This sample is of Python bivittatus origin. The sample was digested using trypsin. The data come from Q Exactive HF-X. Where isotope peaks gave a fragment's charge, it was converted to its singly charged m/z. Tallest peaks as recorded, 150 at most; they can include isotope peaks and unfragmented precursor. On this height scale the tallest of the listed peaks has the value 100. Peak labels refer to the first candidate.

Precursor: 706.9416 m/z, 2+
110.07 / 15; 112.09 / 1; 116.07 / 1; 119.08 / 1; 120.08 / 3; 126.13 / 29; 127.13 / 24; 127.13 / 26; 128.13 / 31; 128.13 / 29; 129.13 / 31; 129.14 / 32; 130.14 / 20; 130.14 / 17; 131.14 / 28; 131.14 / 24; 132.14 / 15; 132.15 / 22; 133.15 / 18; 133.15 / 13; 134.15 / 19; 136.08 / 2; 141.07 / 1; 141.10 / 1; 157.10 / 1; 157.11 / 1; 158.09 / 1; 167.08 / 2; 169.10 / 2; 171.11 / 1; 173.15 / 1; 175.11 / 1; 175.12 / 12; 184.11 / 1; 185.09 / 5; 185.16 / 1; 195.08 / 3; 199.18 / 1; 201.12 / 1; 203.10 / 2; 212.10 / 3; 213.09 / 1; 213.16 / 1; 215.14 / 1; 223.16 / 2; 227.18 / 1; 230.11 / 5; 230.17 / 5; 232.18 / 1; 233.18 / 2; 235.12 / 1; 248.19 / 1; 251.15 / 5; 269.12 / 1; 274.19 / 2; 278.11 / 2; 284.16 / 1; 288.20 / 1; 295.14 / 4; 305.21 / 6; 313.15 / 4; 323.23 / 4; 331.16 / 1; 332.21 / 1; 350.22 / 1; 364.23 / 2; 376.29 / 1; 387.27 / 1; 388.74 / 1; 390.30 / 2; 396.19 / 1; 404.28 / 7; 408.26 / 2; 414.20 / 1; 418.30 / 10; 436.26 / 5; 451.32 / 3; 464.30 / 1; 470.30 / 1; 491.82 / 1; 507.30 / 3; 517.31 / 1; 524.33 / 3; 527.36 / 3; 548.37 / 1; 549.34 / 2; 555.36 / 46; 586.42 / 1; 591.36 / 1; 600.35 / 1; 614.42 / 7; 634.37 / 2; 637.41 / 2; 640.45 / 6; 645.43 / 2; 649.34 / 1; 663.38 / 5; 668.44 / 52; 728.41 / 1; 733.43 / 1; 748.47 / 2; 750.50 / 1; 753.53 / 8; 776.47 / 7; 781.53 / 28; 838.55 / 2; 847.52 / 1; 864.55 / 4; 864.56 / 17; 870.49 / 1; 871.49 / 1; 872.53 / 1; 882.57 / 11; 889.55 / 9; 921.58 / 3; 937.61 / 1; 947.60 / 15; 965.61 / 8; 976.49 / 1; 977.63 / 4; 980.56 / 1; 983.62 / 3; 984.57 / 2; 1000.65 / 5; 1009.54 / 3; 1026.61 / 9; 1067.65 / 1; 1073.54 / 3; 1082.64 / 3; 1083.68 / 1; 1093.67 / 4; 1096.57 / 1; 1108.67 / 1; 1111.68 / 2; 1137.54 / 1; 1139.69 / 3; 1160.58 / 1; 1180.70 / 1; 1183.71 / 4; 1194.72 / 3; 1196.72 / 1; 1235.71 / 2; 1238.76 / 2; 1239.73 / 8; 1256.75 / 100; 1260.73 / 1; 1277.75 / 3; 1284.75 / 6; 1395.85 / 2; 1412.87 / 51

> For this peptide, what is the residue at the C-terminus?
Residue: arginine (R).

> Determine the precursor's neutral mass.
1411.869 Da, obtained as 2 × (m/z − 1.00728).

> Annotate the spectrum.
175.12 = y1 | 274.19 = y2 | 387.27 = y3 | 524.33 = y4 | 637.41 = y5 | 750.50 = y6 | 977.63 = y8 | 436.26 = b1 | 549.34 = b2 | 663.38 = b3 | 776.47 = b4 | 889.55 = b5 | 1026.61 = b6 | 1139.69 = b7 | 1238.76 = b8 | 157.11 = y1-H2O | 158.09 = y1-NH3 | 507.30 = y4-NH3 | 847.52 = y7-NH3 | 872.53 = b5-NH3 | 408.26 = a1 | 748.47 = a4 | 1412.87 = prec | 110.07 = immonium H | 112.09 = immonium R-NH3 | 305.21 = whole tag | 126.13 = reporter ion | 127.13 = reporter ion | 127.13 = reporter ion | 128.13 = reporter ion | 128.13 = reporter ion | 129.13 = reporter ion | 129.14 = reporter ion | 130.14 = reporter ion | 130.14 = reporter ion | 131.14 = reporter ion | 131.14 = reporter ion | 132.14 = reporter ion | 132.15 = reporter ion | 133.15 = reporter ion | 133.15 = reporter ion | 134.15 = reporter ion

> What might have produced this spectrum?
1) [+304.2071]-MINIIHLVR, very strong

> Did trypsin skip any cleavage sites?
Zero.